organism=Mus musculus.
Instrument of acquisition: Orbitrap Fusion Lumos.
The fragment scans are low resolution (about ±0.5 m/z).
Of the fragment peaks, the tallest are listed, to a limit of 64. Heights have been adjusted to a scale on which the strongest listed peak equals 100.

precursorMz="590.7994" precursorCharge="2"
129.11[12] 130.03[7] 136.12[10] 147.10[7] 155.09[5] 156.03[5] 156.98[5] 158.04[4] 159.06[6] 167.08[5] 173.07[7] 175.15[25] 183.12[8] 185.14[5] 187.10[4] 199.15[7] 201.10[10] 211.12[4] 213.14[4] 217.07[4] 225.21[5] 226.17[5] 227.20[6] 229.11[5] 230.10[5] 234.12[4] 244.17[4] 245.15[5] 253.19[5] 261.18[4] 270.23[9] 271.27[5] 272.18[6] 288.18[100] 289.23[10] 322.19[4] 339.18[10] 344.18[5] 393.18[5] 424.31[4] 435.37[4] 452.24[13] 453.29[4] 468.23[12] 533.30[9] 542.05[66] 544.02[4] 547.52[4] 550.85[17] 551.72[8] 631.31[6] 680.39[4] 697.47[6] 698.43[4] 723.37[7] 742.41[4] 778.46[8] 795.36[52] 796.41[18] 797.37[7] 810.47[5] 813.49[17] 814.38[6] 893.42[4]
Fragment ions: y1+ +R = 175.15, y2+ +I = 288.18, y5+ +PMD = 631.31, b2+ +RL = 270.23, b6+ = 778.46, y7-H3PO4+ = 813.49, b2-NH3+ = 253.19, b3-H3PO4+ = 339.18, b4-H3PO4+ = 452.24, b4-NH3+ = 533.30, b6-H3PO4+ = 680.39, b7-H3PO4+ = 795.36, a1+ = 129.11, precursor-H3PO4++ = 542.05, b4-H3PO4+ iso1 = 453.29, b7-H3PO4+ iso1 = 796.41, y7-H3PO4+ iso1 = 814.38
Peptide call: RLS[Phospho]LPMDIR
Match probability: 0.99
Monoisotopic mass: 1179.5835 Da | Share of listed intensity explained: 57% | Protein match: Cyclin-dependent kinase 18 (Cdk18, Q04899) | Residues: 73-81 | Taxon: Mus musculus